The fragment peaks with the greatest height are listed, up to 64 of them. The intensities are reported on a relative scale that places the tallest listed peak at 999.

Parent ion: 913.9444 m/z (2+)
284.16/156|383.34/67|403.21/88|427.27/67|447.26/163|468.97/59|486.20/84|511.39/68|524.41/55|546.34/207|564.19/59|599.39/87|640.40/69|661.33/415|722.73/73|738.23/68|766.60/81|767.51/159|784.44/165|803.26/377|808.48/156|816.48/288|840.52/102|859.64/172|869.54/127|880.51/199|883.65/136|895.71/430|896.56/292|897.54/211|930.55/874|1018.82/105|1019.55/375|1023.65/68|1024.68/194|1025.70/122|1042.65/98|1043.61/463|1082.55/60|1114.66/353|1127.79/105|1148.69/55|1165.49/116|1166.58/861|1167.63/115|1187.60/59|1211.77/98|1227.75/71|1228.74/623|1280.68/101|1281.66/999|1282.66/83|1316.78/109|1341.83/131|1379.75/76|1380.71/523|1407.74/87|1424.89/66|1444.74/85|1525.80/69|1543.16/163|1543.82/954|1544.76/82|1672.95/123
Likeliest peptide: FK[+8.0142]YVDFTDYEQVEK[+8.0142] (99%)
Modifications: a heavy SILAC label on K2 and a heavy SILAC label on K14
Elemental formula: C73[13C]12H119N13[15N]4O27
Error: -0.2 ppm
Matched intensity: 49%
Protein: homocysteine desulfhydrase (NWMN_0351, A0A0H3KEB2)
Protein positions: 114-127
Species: Staphylococcus aureus
Residues the ladder does not order: K2-Y3, T7-D8, V12-E13
Explained peaks: 284.16 (y2 or b2), 383.34 (y3), 447.26 (b3), 511.39 (y4), 546.34 (b4), 640.40 (y5), 661.33 (b5), 803.26 (y6), 808.48 (b6), 840.52 (y13++), 1019.55 (y8), 1024.68 (b8), 1025.70 (b8 M+1), 1148.69 (y9-H2O), 1166.58 (y9), 1167.63 (y9 M+1), 1187.60 (b9), 1281.66 (y10), 1282.66 (y10 M+1), 1316.78 (b10), 1380.71 (y11), 1444.74 (b11), 1543.82 (y12 or b12), 1672.95 (b13)

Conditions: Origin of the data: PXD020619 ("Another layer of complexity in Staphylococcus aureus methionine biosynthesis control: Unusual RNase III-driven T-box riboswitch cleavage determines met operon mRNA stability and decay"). Species of origin: Staphylococcus aureus subsp. aureus str. Newman. Sample details: strain: Newman; material: cells; medium: chemically defined medium without methionine; treatment: methionine addition after methionine deprivation; dose: 10 mM methionine. Peptides were generated by digestion with trypsin. Expect fragment mass errors of up to 0.5 m/z.